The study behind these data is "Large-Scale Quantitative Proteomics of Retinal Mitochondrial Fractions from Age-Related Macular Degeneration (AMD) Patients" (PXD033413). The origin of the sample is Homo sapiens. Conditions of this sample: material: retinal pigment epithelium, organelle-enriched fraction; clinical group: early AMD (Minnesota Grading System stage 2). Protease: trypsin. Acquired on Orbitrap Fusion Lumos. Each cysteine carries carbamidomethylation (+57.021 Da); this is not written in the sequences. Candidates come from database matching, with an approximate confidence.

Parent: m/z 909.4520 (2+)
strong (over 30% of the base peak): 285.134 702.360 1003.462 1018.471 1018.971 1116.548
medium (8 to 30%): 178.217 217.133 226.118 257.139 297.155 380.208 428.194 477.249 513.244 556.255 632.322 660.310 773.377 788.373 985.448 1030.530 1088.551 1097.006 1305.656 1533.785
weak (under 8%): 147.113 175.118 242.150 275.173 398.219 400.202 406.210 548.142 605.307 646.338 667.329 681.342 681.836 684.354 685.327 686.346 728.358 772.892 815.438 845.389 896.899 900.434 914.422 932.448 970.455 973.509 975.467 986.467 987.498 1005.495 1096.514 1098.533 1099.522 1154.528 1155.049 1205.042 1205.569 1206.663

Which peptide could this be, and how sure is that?
HFLDFQGSAIPQAMQK
Certainty: firm

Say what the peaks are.
y1 147.11; y2 275.17; y3 406.21; y4 477.25; y5 605.31; y6 702.36; y7 815.44; y9 973.51; y10 1030.53; y12 1305.66; y14 1533.79; b2 285.13; b3 398.22; b4 513.24; b5 660.31; b6 788.37; b7 845.39; b9 1003.46; b10 1116.55; y6-NH3 685.33; b3-H2O 380.21; b8-H2O 914.42; b9-H2O 985.45; b10-H2O 1098.53; b10-NH3 1099.52; a2 257.14; a5 632.32; a9 975.47; a10 1088.55; p-H2O^2 900.43; int(PQ) 226.12; int(PQA) 297.16; int(PQAM) 428.19; int(PQAMQ) 556.26

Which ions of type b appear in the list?
b2, b3, b4, b5, b6, b7, b9 and b10.

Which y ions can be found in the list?
y1, y2, y3, y4, y5, y6, y7, y9, y10, y12 and y14.

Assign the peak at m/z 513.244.
m/z 513.244, ion b4, the first 4 residues (HFLD), charge 1+.

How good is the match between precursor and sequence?
The calculated value is m/z 909.4538, and the resulting error is -2.0 ppm.